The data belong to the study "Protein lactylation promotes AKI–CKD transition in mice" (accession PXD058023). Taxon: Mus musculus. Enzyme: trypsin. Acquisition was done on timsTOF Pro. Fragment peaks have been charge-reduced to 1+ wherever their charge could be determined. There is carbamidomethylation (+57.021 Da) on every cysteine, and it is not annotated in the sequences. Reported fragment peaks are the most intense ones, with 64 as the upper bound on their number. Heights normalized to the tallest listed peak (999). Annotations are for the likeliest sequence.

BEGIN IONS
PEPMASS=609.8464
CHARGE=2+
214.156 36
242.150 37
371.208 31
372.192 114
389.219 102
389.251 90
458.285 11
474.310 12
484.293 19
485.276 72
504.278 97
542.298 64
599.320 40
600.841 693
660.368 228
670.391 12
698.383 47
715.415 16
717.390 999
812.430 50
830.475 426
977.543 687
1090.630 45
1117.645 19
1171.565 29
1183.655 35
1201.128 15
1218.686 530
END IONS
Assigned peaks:
m/z 214.156: a(2)
m/z 242.150: b(2)
m/z 371.208: b(3)-H2O
m/z 372.192: b(3)-NH3
m/z 389.219: b(3)
m/z 389.251: y(2)
m/z 484.293: b(4)-H2O
m/z 485.276: b(4)-NH3
m/z 504.278: y(3)
m/z 542.298: b(5)-NH3
m/z 599.320: b(6)-NH3
m/z 600.841: p-H2O^2
m/z 660.368: y(5)
m/z 698.383: b(7)-NH3
m/z 715.415: b(7)
m/z 717.390: y(6)
m/z 812.430: b(8)-H2O
m/z 830.475: y(7)
m/z 977.543: y(8)
m/z 1090.630: y(9)
m/z 1218.686: p
Leading candidate: QIFLGGVDK[hydroxyisobutyryl]R
Estimated probability: 90%
Modified residues: hydroxyisobutyrylation on K9
Calculated mass: 1217.6768 Da
Explained intensity: 97%
Cleavages seen: 7 of 9
Protein match: ADP/ATP translocase 2 (Slc25a5, P51881)
Organism: Mus musculus
Neutral mass: 1217.678 Da
Order not shown by the fragments: G6-V7, K9-R10